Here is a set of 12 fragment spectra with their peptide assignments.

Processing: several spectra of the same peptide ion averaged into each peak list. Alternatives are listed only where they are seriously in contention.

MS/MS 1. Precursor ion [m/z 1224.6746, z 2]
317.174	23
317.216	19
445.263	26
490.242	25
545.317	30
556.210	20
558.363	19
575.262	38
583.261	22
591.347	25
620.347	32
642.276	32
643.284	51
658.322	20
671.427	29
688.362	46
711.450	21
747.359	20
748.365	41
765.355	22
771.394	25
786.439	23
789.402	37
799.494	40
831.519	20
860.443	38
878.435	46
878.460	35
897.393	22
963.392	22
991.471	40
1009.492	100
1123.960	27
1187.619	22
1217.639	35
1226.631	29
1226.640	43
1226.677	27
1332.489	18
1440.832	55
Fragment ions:
y3 +LGK 317.216
y4 +Q 445.263
y5 +L 558.363
y6 +L 671.427
y7 +Q 799.494
b9 878.460
b10 +M 1009.492
b7-H2O 688.362
b8-H2O 789.402
b9-H2O 860.443
b10-H2O 991.471
Sequence: ISGFTLSTAMPLSETLQLLQLGK - 90%

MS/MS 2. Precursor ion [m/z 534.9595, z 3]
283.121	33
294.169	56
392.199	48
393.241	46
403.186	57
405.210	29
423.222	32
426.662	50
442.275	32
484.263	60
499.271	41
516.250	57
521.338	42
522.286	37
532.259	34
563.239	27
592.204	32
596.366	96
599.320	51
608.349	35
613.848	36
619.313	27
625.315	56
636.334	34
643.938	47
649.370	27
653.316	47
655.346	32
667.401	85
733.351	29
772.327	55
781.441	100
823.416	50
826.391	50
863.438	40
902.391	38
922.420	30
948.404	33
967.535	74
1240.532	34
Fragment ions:
y2 +FK 294.169
y3 +E 423.222
y4 +V 522.286
y5 +N 636.334
b6 596.366
b7 +A 667.401
b8 +N 781.441
b9 +W 967.535
b9 2+ 484.263
b12 2+ +NVE 655.346
y3-H2O 405.210
y5-NH3 619.313
y6-NH3 2+ 403.186
b5-H2O 521.338
b7-H2O 649.370
Sequence: KPLVTGANWNVEFK - 99%

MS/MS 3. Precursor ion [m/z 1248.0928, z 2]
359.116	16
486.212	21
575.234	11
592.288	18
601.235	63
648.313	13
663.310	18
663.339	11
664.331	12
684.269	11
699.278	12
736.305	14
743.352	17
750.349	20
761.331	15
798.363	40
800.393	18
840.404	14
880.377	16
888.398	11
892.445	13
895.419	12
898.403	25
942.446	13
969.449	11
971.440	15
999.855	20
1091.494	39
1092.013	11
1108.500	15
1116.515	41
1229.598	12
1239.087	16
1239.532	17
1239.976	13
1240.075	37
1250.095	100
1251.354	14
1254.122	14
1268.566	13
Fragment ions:
y6 592.288
y7 +A 663.339
y8 +S 750.349
y10 +AA 892.445
y12 +SE 1108.500
y23 2+ 1091.494
b5 486.212
b6 +D 601.235
b9 +PVT 898.403
b10 +A 969.449
b11 +F 1116.515
b12 +I 1229.598
b9-H2O 880.377
precursor-H2O 2+ 1239.087
precursor-NH3 2+ 1239.532
int. AGDD 359.116
y23 2+ 13C 1092.013
Sequence: LEAGDDPVTAFIASSEAASAGAESTK - 90%

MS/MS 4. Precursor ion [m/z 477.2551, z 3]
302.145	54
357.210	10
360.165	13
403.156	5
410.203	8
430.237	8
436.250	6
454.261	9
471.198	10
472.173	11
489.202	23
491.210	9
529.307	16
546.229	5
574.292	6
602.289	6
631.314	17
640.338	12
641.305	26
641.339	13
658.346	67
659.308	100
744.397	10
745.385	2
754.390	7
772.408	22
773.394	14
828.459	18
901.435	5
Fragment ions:
y2 +PW 302.145
y3 +K 430.237
y4 +V 529.307
y5 +E 658.346
y7 +GL 828.459
b3 +KAC[Carbamidomethyl] 360.165
b4 +E 489.202
b5 +L 602.289
b6 +G 659.308
b8 +LE 901.435
y5-H2O 640.338
b4-H2O 471.198
b4-NH3 472.173
b6-H2O 641.305
b7-H2O 754.390
a5 574.292
a6 631.314
int. EVK 357.210
int. C[Carbamidomethyl]EL 403.156
int. EVKP 454.261
Sequence: KAC[Carbamidomethyl]ELGLEVKPW - 99%

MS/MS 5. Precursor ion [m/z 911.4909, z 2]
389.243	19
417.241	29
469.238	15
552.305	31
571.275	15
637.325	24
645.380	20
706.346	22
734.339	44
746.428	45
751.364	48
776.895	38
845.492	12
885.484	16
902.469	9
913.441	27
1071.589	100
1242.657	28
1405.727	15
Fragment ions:
y7 645.380
y8 +T 746.428
y9 +V 845.492
y11 +PE 1071.589
y13 +GN 1242.657
y14 +Y 1405.727
y15 2+ +F 776.895
b4 417.241
b6 +YG 637.325
b7 +N 751.364
b7-NH3 734.339
a4 389.243
precursor-H2O 2+ 902.469
Sequence: IGVFYGNPEVTSGGIALK - 90%

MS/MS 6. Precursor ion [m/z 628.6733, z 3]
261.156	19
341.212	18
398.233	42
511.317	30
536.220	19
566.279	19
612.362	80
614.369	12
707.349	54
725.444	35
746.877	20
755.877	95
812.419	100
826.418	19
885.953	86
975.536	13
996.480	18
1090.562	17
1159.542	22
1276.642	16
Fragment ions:
y3 +PPK 341.212
y4 +G 398.233
y5 +I 511.317
y6 +T 612.362
y7 +I 725.444
y9 +SY 975.536
y10 +D 1090.562
y11 +W 1276.642
y12 2+ +H 707.349
y13 2+ +P 755.877
y14 2+ +L 812.419
y15 2+ +F 885.953
b2 +IF 261.156
b8 996.480
b9 +Y 1159.542
y13-H2O 2+ 746.877
int. PHWD 536.220
Sequence: IFLPHWDSYITIGPPK - 99%

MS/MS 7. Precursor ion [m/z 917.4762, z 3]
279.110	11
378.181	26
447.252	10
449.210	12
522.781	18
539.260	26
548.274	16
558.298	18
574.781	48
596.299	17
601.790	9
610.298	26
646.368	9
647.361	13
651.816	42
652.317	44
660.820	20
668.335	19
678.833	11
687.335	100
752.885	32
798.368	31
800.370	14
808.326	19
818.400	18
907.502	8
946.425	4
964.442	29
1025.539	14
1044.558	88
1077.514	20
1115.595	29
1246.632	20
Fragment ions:
y4 447.252
y6 +LS 647.361
y10 1044.558
y10 2+ 522.781
y11 +A 1115.595
y11 2+ 558.298
y12 +M 1246.632
b4 449.210
b5 +V 548.274
b9 964.442
b10 +L 1077.514
b10 2+ 539.260
b11 2+ +A 574.781
b12 2+ +A 610.298
b13 2+ +T 660.820
b15 2+ +AI 752.885
b16 2+ +M 818.400
b9-H2O 946.425
b12-NH3 2+ 601.790
b13-H2O 2+ 651.816
b13-NH3 2+ 652.317
b14-H2O 2+ 687.335
Sequence: HVDPVSNSQLAATAIMAPTQALSSVNK - 90%

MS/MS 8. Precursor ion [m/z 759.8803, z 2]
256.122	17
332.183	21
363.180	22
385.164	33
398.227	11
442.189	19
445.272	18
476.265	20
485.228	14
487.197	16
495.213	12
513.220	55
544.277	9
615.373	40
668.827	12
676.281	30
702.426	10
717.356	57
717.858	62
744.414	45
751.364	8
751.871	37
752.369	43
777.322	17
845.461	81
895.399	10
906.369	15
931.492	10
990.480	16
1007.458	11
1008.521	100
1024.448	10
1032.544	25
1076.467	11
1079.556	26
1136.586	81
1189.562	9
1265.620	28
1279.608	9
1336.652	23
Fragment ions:
y3 +SEK 363.180
y4 +I 476.265
y6 +LI 702.426
y8 +ND 931.492
y9 +T 1032.544
b4 487.197
precursor-NH3 2+ 751.364
Sequence: LDEETNDLIISEK - 90%

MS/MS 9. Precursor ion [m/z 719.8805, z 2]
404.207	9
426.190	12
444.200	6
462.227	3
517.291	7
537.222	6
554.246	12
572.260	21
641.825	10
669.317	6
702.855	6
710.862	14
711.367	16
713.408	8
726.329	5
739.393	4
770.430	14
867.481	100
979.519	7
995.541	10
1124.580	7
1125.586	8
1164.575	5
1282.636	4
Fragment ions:
y3 +EQK 404.207
y4 +L 517.291
y6 +PV 713.408
y7 +G 770.430
y8 +P 867.481
y9 +Q 995.541
y10 +E 1124.580
y12 +GT 1282.636
y12 2+ 641.825
b5 444.200
b6 +Q 572.260
b7 +P 669.317
b8 +G 726.329
b12 1164.575
b5-H2O 426.190
b6-H2O 554.246
precursor-H2O 2+ 710.862
precursor-NH3 2+ 711.367
y10 13C 1125.586
Sequence: GVGTEQPGPVLEQK - 99%

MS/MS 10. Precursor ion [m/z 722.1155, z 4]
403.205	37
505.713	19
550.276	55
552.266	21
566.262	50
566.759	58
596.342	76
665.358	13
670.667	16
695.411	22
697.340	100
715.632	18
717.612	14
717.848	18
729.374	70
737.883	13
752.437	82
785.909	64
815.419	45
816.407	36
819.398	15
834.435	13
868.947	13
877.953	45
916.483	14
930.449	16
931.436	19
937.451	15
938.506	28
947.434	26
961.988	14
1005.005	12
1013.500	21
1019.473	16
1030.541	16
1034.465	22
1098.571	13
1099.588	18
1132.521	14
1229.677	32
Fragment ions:
y3 +PMR 403.205
y4 +F 550.276
y5 +F 697.340
y7 +SY 947.434
y8 +S 1034.465
y9 2+ +P 566.262
b14 2+ 729.374
b15 2+ +I 785.909
b16 2+ +P 834.435
b17 2+ +S 877.953
b20 2+ +PSS 1013.500
b17-H2O 2+ 868.947
b20-NH3 2+ 1005.005
precursor-H2O 4+ 717.612
precursor-NH3 4+ 717.848
y9 2+ 13C 566.759
Sequence: IDGGSNHLRPPALEIPSPSSYFFPMR - 90%

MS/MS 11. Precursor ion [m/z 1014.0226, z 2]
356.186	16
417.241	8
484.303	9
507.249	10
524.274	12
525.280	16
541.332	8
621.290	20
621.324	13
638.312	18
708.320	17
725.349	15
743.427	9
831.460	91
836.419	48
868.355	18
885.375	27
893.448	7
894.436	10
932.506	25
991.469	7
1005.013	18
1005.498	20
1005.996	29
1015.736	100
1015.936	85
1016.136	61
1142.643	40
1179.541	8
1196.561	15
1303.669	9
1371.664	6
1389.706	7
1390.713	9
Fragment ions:
y3 +LER 417.241
y5 +GF 621.324
y7 +PL 831.460
y8 +T 932.506
y10 +PL 1142.643
y12 +SC[Carbamidomethyl] 1389.706
y15 2+ +PAN 836.419
y16 2+ +N 893.448
b4 356.186
b6 +PA 524.274
b7 +N 638.312
b8 +S 725.349
b9 +C[Carbamidomethyl] 885.375
b12 +PLT 1196.561
y12-H2O 1371.664
b6-NH3 507.249
b7-NH3 621.290
b8-NH3 708.320
b9-NH3 868.355
b12-NH3 1179.541
precursor-H2O 2+ 1005.013
precursor-NH3 2+ 1005.498
precursor-NH3 2+ 13C 1005.996
y12 13C 1390.713
Sequence: LGANPANSC[Carbamidomethyl]PLTPLGFLER - 99%

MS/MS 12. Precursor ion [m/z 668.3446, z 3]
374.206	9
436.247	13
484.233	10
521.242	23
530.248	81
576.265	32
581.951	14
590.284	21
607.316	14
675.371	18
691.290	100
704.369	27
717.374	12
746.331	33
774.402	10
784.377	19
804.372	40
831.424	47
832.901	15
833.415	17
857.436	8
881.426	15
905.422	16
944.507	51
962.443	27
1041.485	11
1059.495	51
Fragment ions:
y3 +QAR 374.206
y5 +SD 576.265
y6 +N[Deamidated] 691.290
y7 +L 804.372
y8 +T 905.422
y9 +G 962.443
y10 +P 1059.495
y10 2+ 530.248
y16 2+ 784.377
y17 2+ +P 832.901
y18 2+ +P 881.426
b5 436.247
b8 +PPS 717.374
b9 +G 774.402
b10 +G 831.424
b11 +L 944.507
y10-H2O 1041.485
y10-H2O 2+ 521.242
int. PGTLN[Deamidated] 484.233
y17 2+ 13C 833.415
Sequence: IGAPPPPSGGLPGTLN[Deamidated]SDQAR - 99%

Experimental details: The biological source of the sample is Zea mays. Dissociation method: CID.